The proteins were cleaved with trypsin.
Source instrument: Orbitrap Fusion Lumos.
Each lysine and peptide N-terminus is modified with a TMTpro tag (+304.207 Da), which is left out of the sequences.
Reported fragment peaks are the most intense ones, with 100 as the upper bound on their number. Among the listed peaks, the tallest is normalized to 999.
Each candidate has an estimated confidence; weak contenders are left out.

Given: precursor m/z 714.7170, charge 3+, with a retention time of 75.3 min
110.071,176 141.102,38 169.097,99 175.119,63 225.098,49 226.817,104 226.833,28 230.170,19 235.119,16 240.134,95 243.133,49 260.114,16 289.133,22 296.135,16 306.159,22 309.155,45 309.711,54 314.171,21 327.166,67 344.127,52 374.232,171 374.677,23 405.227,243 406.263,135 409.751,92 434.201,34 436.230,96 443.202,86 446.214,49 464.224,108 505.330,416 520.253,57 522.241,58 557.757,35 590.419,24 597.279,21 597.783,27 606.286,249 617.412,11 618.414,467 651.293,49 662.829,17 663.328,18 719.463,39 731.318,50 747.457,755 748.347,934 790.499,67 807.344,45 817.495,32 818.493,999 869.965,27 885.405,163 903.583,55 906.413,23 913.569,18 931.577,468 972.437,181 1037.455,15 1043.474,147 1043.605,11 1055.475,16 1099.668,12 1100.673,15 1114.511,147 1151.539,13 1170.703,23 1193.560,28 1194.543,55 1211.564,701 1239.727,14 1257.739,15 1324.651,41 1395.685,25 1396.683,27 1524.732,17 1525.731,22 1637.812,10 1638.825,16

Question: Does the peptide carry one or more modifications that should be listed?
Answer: None.

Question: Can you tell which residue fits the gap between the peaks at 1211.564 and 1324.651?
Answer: Gap of 113.087 observed, consistent with residue mass 113.084 for leucine or isoleucine (L/I).

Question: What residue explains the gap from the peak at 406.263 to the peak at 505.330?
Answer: Subtraction gives 99.067, which matches the residue mass of valine (V) (99.068).

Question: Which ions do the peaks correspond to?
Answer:
* 110.071 = imm H
* 141.102 = internal PA-28
* 169.097 = internal PA
* 175.119 = y_1
* 225.098 = internal SH
* 235.119 = internal HP
* 240.134 = internal PAA
* 243.133 = internal LE
* 289.133 = y_2-17
* 296.135 = internal ASH
* 306.159 = y_2
* 314.171 = internal LEA
* 327.166 = internal PAAS
* 344.127 = internal PMD
* 374.677 = y_6(2+)
* 405.227 = y_3
* 406.263 = b_1
* 434.201 = y_7-18(2+)
* 443.202 = y_7(2+)
* 464.224 = internal PAASH
* 505.330 = b_2
* 520.253 = y_4
* 522.241 = y_9(2+)
* 557.757 = y_10(2+)
* 590.419 = a_3
* 597.279 = y_11-18(2+)
* 597.783 = y_11-18(2+) iso1
* 606.286 = y_11(2+)
* 618.414 = b_3
* 651.293 = y_5
* 662.829 = y_12(2+)
* 663.328 = y_12(2+) iso1
* 719.463 = a_4
* 731.318 = y_6-17
* 747.457 = b_4
* 748.347 = y_6
* 790.499 = a_5
* 818.493 = b_5
* 885.405 = y_7
* 903.583 = a_6
* 913.569 = b_6-18
* 931.577 = b_6
* 972.437 = y_8
* 1043.474 = y_9
* 1099.668 = b_8
* 1100.673 = b_8 iso1
* 1114.511 = y_10
* 1170.703 = b_9
* 1193.560 = y_11-18
* 1194.543 = y_11-17
* 1211.564 = y_11
* 1239.727 = b_10-18
* 1257.739 = b_10
* 1324.651 = y_12
* 1395.685 = y_13
* 1396.683 = y_13 iso1
* 1524.732 = y_14
* 1525.731 = y_14 iso1
* 1637.812 = y_15
* 1638.825 = y_15 iso1

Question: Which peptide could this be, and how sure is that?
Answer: TVLEALPAASHPMDVMR
Chance of being right: 99%

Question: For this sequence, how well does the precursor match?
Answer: Since the calculated m/z is 714.7172, the error works out to -0.3 ppm.